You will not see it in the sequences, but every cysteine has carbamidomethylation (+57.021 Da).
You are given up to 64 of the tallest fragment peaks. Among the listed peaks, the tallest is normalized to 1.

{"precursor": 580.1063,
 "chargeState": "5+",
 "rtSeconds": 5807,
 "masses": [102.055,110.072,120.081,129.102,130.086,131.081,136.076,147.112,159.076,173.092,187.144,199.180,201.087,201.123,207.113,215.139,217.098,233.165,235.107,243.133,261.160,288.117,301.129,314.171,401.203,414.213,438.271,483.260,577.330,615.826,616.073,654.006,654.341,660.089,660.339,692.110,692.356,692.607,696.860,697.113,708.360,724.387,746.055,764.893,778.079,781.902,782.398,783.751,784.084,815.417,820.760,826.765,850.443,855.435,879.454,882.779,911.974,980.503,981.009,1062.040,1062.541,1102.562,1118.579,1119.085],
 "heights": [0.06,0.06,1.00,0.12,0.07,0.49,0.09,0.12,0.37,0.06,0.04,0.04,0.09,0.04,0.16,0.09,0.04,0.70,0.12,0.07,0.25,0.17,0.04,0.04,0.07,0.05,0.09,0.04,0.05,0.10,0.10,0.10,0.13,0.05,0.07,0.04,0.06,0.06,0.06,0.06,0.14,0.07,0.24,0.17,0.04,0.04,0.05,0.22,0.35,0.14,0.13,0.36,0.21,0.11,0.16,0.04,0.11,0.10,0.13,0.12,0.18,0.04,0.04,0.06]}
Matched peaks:
- Imm-F, 120.081
- a2, 233.165
- internal-SA-CO, 131.081
- internal-SA, 159.076
- y19+++, 826.765
- y18+++ isotope, 784.084
- b2, 261.160
- y17+++, 746.055
- y18+++, 783.751
- y20+++, 850.443
- y16++ isotope, 1062.541
- internal-SAE, 288.117
- y21+++, 879.454
- internal-FS-CO, 207.113
- y16+++, 708.360
- y15+++ isotope, 654.341
- y15++ isotope, 981.009
- y16++, 1062.040
- y1-H2O, 129.102
- y1, 147.112
- internal-FS, 235.107
- y13++, 855.435
- y14++, 911.974
- y15+++, 654.006
- y15++, 980.503
- Imm-Y, 136.076
- internal-EI-CO, 215.139
- y3, 438.271
- internal-AE, 201.087
- internal-EI, 243.133
- y1-NH3, 130.086
- y11++, 724.387
- internal-SAEI, 401.203
- y17++ isotope, 1119.085
- internal-AE-CO, 173.092
- Imm-E, 102.055
- Imm-H, 110.072
- y12++ isotope, 782.398
- internal-IYH, 414.213
- y12++, 781.902
- internal-YH, 301.129
- y11+++, 483.260
- internal-FS-H2O, 217.098
- internal-AEI, 314.171
- y17++, 1118.579
Top candidate: IFSAEIIYHLFDAFTKYRQDYKK
Chance of being right: 99%
PTMs: none | Molecular formula: C139H202N32O36 | Theoretical neutral mass: 2895.4960 Da | Error: -0.3 ppm | Species: Homo sapiens | Residues the ladder does not order: I1-F2, A13-D20, Y21-K22

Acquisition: Sample from Homo sapiens. The sample: extract: K-GG peptide immunoprecipitation; dose: 15 mg protein input. Proteins were digested with trypsin. The spectra were recorded with HCD fragmentation.